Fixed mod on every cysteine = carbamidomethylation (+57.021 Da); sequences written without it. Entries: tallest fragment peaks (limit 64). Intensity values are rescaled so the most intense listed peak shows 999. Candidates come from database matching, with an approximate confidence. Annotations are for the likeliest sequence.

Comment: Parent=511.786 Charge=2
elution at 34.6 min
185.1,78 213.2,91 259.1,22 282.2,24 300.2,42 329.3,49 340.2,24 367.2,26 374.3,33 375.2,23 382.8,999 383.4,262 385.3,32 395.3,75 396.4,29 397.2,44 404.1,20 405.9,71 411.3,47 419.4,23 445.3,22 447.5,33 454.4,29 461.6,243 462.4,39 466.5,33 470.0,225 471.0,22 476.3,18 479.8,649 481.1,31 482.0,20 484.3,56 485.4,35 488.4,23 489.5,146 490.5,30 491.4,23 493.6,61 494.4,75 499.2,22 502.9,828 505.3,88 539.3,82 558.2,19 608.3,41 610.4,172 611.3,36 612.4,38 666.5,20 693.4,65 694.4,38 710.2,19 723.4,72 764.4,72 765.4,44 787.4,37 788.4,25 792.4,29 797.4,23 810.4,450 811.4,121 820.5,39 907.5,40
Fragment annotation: [(213.2, "b2"), (282.2, "b3-H2O"), (300.2, "b3"), (340.2, "y3"), (385.3, "a4"), (395.3, "b4-H2O"), (411.3, "y4"), (484.3, "b5"), (502.9, "prec-H2O^2"), (539.3, "y5"), (610.4, "y6"), (611.3, "y6+i"), (612.4, "b6"), (723.4, "y7"), (810.4, "y8"), (811.4, "y8+i"), (820.5, "b8"), (907.5, "b9")]
Best hit: VLSIAQAHSP (confidence 99%)
Elemental formula: C45H75N13O14; Share of listed intensity explained: 36%; Backbone bonds with an ion: 8 of 9; Source protein: Monocyte differentiation antigen CD14 (CD14, P08571); Species: Homo sapiens; Termini: one end was not made by the enzyme; Order taken from the database: V1-L2

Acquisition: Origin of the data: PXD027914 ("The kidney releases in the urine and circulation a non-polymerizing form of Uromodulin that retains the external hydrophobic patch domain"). Source organism: Homo sapiens. Conditions of this sample: method: Orbitrap Fusion Lumos, trypsin digest, CID. Proteolysis was carried out with trypsin. How were the ions fragmented? By CID. Expect fragment mass errors of up to 0.5 m/z.